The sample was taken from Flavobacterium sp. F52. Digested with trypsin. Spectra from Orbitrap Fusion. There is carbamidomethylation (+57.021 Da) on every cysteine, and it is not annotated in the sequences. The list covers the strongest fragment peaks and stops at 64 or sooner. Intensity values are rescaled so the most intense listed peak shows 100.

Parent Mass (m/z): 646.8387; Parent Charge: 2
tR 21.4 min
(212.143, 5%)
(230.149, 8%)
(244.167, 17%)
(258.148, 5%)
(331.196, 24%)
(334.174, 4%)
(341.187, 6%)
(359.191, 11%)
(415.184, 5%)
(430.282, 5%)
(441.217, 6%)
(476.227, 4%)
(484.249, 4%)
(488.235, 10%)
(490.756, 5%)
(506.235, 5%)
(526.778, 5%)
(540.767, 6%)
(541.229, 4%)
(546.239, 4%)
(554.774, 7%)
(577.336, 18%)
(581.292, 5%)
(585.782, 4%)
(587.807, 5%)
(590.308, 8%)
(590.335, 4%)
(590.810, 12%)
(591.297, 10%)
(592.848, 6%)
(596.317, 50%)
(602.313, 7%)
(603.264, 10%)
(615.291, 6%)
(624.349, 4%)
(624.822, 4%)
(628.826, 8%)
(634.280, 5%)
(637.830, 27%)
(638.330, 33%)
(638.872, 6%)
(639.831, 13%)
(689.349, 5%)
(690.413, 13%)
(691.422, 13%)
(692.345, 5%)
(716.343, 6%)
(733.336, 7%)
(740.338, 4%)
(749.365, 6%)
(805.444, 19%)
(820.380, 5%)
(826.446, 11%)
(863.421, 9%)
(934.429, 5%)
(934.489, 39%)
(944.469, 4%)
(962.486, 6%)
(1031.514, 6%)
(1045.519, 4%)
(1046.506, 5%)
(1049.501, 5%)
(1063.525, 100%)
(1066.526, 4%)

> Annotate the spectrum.
- 212.14: b2-H2O
- 230.15: b2
- 244.17: y2
- 331.20: y3
- 341.19: b3-H2O
- 359.19: b3
- 488.24: b4
- 587.81: y10-NH3(2+)
- 596.32: y10(2+)
- 603.26: b5
- 637.83: parent-H2O(2+)
- 638.33: parent-NH3(2+)
- 690.41: y6
- 805.44: y7
- 934.49: y8
- 944.47: b8-H2O
- 962.49: b8
- 1031.51: b9-H2O
- 1045.52: y9-H2O
- 1046.51: y9-NH3
- 1049.50: b9
- 1063.53: y9

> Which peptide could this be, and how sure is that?
TKEEDVFISPK (prob. 99%)

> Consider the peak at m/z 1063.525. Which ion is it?
That's y9 at m/z 1063.525, in other words the last 9 residues (EEDVFISPK), charge 1+.

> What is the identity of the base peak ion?
m/z 1063.525 is labelled y9, which refers to the last 9 residues (EEDVFISPK), charge 1+.

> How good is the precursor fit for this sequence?
The calculated m/z equals 646.8403; accordingly, the error equals -2.4 ppm.

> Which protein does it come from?
Tetratricopeptide repeat protein (BB050_00209, A0AAC9CX47, Flavobacterium anhuiense), residues 197 to 207 (not unique: other genes encoding it, 2).